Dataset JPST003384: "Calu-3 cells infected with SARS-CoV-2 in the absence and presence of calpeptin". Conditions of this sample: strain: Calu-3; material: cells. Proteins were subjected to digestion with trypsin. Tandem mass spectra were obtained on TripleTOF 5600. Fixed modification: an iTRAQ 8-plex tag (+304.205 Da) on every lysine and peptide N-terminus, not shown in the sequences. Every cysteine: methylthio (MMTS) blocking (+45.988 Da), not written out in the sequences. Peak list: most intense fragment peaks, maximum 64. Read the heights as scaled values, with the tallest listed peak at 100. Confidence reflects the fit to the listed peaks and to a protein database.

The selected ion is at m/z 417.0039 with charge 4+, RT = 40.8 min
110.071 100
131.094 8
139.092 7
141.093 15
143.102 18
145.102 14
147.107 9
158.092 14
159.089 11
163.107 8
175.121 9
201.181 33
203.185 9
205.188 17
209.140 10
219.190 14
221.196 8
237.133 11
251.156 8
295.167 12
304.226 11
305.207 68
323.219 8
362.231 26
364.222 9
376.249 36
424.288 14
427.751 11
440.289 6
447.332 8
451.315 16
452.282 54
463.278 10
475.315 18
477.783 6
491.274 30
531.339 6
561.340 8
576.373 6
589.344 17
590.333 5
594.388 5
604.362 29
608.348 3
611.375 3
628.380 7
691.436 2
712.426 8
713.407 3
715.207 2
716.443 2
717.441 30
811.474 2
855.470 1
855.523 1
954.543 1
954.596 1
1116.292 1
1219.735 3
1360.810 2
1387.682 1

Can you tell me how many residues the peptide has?
Peptide length = 9 residues.

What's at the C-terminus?
K (lysine).

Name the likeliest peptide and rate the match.
GELIHVFNK
Reliability: 99%

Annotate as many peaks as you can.
451.315 (y1); 712.426 (y3); 362.231 (b1); 491.274 (b2); 604.362 (b3); 717.441 (b4); 427.751 (b5^2); 463.278 (a2); 576.373 (a3); 110.071 (imm H)

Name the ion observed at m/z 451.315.
m/z 451.315 is due to y1, that is, the last residue (K), charge 1+.

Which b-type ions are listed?
b1, b2, b3, b4 and b5.